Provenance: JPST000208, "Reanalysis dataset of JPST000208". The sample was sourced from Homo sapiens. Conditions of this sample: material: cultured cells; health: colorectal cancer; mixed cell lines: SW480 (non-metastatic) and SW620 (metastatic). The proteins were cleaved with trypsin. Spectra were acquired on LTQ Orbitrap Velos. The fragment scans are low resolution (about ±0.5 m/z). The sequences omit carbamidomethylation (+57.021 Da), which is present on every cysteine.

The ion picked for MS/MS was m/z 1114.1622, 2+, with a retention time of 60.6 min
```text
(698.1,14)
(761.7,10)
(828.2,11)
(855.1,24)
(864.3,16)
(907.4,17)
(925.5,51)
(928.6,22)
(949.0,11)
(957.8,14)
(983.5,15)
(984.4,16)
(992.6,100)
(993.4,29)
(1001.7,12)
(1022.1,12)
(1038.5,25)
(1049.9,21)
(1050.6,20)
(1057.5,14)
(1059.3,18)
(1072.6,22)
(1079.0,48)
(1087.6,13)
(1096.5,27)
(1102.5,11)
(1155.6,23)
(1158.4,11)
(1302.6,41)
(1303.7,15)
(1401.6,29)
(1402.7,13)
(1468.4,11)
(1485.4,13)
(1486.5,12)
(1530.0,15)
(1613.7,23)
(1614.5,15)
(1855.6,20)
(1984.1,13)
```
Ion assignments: 698.1 is b7; 907.4 is b9-H2O; 925.5 is b9; 928.6 is b17++; 957.8 is y17++; 984.4 is y8; 992.6 is b18++; 1022.1 is y18++; 1072.6 is b10; 1079.0 is y19++; 1155.6 is y10; 1302.6 is y11; 1303.7 is y11 13C; 1401.6 is y12; 1402.7 is y12 13C; 1613.7 is b15; 1614.5 is b15 13C; 1984.1 is b18
Best candidate: ALELTGLKVFGNEIKLEKPK - 99%
Elemental formula: C103H175N25O29 | Calculated monoisotopic mass: 2226.2988 Da | From protein: Nucleolin (NCL, P19338) | Residues: 363-382 | Protein's organism: Homo sapiens | Observed mass: 2226.310 Da